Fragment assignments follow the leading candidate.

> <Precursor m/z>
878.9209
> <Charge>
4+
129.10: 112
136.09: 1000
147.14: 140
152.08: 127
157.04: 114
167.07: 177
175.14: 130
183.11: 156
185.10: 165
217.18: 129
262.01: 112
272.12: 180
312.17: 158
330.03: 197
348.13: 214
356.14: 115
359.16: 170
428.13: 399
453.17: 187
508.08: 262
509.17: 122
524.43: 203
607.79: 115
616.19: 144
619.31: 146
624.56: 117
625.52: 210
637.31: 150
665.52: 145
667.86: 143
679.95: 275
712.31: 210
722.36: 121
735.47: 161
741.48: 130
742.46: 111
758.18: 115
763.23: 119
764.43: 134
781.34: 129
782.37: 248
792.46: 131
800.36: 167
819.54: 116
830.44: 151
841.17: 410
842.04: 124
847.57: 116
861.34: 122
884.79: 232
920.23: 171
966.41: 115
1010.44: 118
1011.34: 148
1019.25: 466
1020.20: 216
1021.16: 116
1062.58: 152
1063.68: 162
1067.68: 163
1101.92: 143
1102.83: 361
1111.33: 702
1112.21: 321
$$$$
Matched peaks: none made
Best hit: none found
Neutral mass: 3511.654 Da

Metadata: The sample was sourced from Mus musculus. These spectra were measured on Orbitrap Fusion Lumos. MS2 resolution: low (0.5 m/z tolerance).